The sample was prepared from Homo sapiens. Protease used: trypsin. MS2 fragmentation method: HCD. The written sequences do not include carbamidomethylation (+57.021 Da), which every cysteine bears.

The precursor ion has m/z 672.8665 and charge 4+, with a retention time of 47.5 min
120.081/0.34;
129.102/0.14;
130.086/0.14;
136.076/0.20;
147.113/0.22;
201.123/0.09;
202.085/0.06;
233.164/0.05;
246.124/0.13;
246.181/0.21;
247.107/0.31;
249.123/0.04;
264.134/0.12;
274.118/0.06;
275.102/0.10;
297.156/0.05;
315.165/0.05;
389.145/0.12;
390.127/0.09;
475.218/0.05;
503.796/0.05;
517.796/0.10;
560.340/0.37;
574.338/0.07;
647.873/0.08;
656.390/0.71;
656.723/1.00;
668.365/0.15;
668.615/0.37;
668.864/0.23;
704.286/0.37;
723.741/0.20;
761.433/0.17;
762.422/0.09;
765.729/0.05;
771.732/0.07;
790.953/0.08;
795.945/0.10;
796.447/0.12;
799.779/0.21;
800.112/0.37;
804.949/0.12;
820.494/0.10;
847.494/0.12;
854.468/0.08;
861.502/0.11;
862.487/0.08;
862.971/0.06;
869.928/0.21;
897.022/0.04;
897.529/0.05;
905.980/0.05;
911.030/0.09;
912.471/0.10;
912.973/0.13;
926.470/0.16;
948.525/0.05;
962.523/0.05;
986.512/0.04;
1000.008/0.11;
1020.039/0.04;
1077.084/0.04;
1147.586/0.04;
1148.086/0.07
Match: QYDISDPQRPRLTGQLFLGGSIVK
P(correct): 90%
Next best: none close
Modifications: none; Formula: C120H194N34O36; Precursor mass error: -1.0 ppm; Matched intensity: 70%; Source protein: Methanethiol oxidase (SELENBP1, Q13228); Position in protein: 334-357; Organism: Homo sapiens
Peaks accounted for: y1 at 147.113; y2 at 246.181; y6 at 560.340; y8 at 820.494; y18^3 at 656.390; y20^3 at 723.741; y21^3 at 761.433; y22^3 at 799.779; y1-18 at 129.102; y1-17 at 130.086; b2-18 at 274.118; b2-17 at 275.102; b3-18 at 389.145; b3-17 at 390.127; b6-18 at 704.286; b15-17^2 at 869.928; b16-17^2 at 926.470; b17-17^2 at 1000.008; a2 at 264.134; precursor-18^4 at 668.365; precursor-17^4 at 668.615; int IS at 201.123; int LGGS at 315.165; imm(F) at 120.081; imm(Y) at 136.076; y18^3 isotope at 656.723; precursor-17^4 isotope at 668.864; y22^3 isotope at 800.112